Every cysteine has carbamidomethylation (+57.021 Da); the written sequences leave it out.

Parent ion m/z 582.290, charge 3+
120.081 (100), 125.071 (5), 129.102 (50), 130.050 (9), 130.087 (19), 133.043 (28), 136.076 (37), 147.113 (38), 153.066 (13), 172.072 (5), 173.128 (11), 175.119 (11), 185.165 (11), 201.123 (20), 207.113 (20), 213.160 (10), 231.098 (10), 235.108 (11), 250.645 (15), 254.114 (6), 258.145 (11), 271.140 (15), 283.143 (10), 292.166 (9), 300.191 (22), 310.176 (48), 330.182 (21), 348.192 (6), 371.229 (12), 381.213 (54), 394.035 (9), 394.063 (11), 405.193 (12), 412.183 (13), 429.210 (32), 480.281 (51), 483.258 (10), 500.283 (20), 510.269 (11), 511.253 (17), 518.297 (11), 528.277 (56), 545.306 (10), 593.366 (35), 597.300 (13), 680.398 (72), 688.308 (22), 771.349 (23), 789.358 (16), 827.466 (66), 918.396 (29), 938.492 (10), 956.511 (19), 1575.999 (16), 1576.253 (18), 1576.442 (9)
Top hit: KENGVCTEFSLVAYK, 0.99
Modifications: only the fixed ones
Share of listed intensity explained: 85%
Bond coverage: 12 of 14
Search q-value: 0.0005
Precursor neutral mass: 1743.848 Da
Specificity: one end was not made by the enzyme
Stretches of unproven order: K1-E2, N3-G4
Marked peaks:
120.081 100 immonium F
125.071 5 unassigned
129.102 50 y(1)-H2O
130.050 9 unassigned
130.087 19 y(1)-NH3
133.043 28 immonium C(cam)
136.076 37 immonium Y
147.113 38 y(1)
153.066 13 unassigned
172.072 5 int. NG
173.128 11 int. SL-CO
175.119 11 unassigned
185.165 11 int. LV-CO
201.123 20 int. SL
207.113 20 int. FS-CO
213.160 10 int. LV
231.098 10 int. TE
235.108 11 int. FS
250.645 15 unassigned
254.114 6 unassigned
258.145 11 b(2)
271.140 15 int. NGV
283.143 10 unassigned
292.166 9 y(2)-H2O
300.191 22 int. SLV
310.176 48 y(2)
330.182 21 int. FSL-H2O
348.192 6 int. FSL
371.229 12 int. SLVA
381.213 54 y(3)
394.035 9 unassigned
394.063 11 unassigned
405.193 12 unassigned
412.183 13 b(4)-NH3
429.210 32 b(4)
480.281 51 y(4)
483.258 10 unassigned
500.283 20 a(5)
510.269 11 b(5)-H2O
511.253 17 b(5)-NH3
518.297 11 unassigned
528.277 56 b(5)
545.306 10 unassigned
593.366 35 y(5)
597.300 13 unassigned
680.398 72 y(6)
688.308 22 b(6)
771.349 23 b(7)-H2O
789.358 16 b(7)
827.466 66 y(7)
918.396 29 b(8)
938.492 10 y(8)-H2O
956.511 19 y(8)
1575.999 16 unassigned
1576.253 18 unassigned
1576.442 9 unassigned

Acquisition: The origin of the sample is Rattus norvegicus. Conditions of this sample: method: nanoLC-MS/MS, data-dependent acquisition, label-free. The protease used was trypsin.